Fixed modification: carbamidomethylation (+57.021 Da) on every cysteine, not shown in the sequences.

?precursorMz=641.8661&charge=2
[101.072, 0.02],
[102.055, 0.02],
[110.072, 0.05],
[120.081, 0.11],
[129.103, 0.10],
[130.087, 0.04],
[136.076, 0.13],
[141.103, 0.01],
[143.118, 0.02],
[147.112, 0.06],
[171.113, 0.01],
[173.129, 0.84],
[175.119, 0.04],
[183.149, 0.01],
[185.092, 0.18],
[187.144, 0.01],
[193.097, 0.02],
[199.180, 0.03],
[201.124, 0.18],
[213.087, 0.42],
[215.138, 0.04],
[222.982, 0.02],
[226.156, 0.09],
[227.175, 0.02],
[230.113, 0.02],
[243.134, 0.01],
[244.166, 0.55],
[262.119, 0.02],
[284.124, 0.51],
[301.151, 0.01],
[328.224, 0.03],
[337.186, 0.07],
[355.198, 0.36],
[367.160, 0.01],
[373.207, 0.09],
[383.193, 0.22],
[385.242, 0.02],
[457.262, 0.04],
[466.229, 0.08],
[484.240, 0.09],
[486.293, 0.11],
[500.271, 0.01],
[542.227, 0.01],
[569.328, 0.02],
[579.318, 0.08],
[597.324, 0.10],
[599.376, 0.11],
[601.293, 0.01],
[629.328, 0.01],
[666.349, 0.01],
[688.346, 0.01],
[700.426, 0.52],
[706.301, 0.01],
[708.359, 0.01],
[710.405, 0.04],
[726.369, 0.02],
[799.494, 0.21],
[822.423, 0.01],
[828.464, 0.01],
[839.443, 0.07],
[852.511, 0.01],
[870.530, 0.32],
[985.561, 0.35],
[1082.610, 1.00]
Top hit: SLPDAVTIIEPK
Confidence: 0.99
PTMs: none
Chemical formula: C58H99N13O19
Calculated monoisotopic mass: 1281.7180 Da
Cleavages seen: 10 of 11
From protein: 40S ribosomal protein S3 (BJF96_g4548, A0A2J8CNG2)
Position in protein: 206-217
Measured neutral mass: 1281.718 Da
Peak labels: 1082.610 is y10; 173.129 is a2; 244.166 is y2; 700.426 is y6; 284.124 is int PDA; 213.087 is int PD; 355.198 is y3-H2O; 985.561 is y9; 870.530 is y8; 383.193 is int PDAV; 799.494 is y7; 185.092 is int PD-CO; 201.124 is b2; 599.376 is y5; 486.293 is y4; 129.103 is y1-H2O; 597.324 is int PDAVTI; 484.240 is b5; 226.156 is y2-H2O; 373.207 is y3; 466.229 is b5-H2O; 147.112 is y1; 457.262 is int TIIE; 130.087 is y1-NH3; 215.138 is int TI; 328.224 is int TII; 199.180 is int II-CO; 143.118 is int AV-CO; 227.175 is int II; 385.242 is int AVTI; 102.055 is E immonium; 243.134 is int IE; 187.144 is int TI-CO; 171.113 is int AV; 666.349 is b7-H2O

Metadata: organism=Verticillium dahliae JR2. Recorded for this sample: strain: JR2; material: mycelium; medium: simulated xylem medium; time: 2 days; extract: GFP pull-down eluate. Protein cleavage by trypsin. MS/MS acquired on Q Exactive HF. Processing: isotope clusters collapsed and converted to charge 1; other peaks left as measured.